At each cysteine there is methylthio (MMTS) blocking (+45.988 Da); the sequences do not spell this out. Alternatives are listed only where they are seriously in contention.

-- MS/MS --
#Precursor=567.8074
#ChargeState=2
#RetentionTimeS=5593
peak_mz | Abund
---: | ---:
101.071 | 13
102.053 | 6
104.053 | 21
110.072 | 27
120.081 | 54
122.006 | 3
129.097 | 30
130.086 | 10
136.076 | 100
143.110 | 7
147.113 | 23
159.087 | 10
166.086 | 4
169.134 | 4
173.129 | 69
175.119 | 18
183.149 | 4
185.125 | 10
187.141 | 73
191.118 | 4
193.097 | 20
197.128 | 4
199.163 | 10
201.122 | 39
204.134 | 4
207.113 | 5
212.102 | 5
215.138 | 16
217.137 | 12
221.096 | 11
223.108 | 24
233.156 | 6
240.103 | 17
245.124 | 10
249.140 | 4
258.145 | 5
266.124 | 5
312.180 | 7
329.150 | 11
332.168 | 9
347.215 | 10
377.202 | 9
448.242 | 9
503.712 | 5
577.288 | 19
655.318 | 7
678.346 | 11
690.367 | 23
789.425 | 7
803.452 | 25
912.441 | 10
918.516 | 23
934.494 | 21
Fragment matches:
147.113: y1
377.202: y3
448.242: y4
577.288: y5
690.367: y6
803.452: y7
934.494: y8
201.122: b2
332.168: b3
130.086: y1-NH3
258.145: y2-H2O
173.129: a2
104.053: imm. M
Peptide: SLMLLEATEK
Estimated confidence: 99%
Modifications: none; Elemental formula: C49H87N11O17S; Calculated monoisotopic mass: 1133.6002 Da; Error: +0.0 ppm; Bond coverage: 7 of 9; Source protein: Long-chain-fatty-acid--CoA ligase ACSBG2 (ACSBG2, Q5ZKR7); Species: Gallus gallus; Measured neutral mass: 1133.600 Da; Stretches of unproven order: S1-L2, T8-E9

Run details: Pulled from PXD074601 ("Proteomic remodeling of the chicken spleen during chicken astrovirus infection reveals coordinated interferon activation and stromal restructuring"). Material from Gallus gallus was analysed. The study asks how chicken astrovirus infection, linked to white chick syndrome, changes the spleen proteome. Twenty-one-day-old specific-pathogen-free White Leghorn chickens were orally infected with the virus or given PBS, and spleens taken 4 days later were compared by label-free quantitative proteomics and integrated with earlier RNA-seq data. Peptides were produced with trypsin as the protease. For these measurements the instrument was Q Exactive.